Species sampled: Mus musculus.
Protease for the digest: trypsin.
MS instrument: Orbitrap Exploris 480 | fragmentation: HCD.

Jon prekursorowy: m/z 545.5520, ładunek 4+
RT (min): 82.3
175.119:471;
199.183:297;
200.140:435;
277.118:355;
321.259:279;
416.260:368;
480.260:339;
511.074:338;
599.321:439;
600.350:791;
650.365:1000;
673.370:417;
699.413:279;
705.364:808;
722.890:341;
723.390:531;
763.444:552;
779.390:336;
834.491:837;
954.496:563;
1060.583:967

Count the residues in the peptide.
It contains 19 residues.

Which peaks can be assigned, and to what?
175.12 y1; 200.14 b2; 416.26 y3; 599.32 y10++; 650.37 y5; 673.37 b12++; 705.36 y12++; 763.44 y6; 834.49 y7; 1060.58 y9

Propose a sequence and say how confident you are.
AKETIKVPDHPEALSFQIR - very high

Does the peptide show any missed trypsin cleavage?
2 left uncut: after K2 and K6.

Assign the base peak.
The ion at m/z 650.365 is y5, corresponding to the last 5 residues (SFQIR), charge 1+.

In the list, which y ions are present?
y1, y3, y5, y6, y7, y9, y10 and y12.

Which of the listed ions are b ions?
b2 and b12.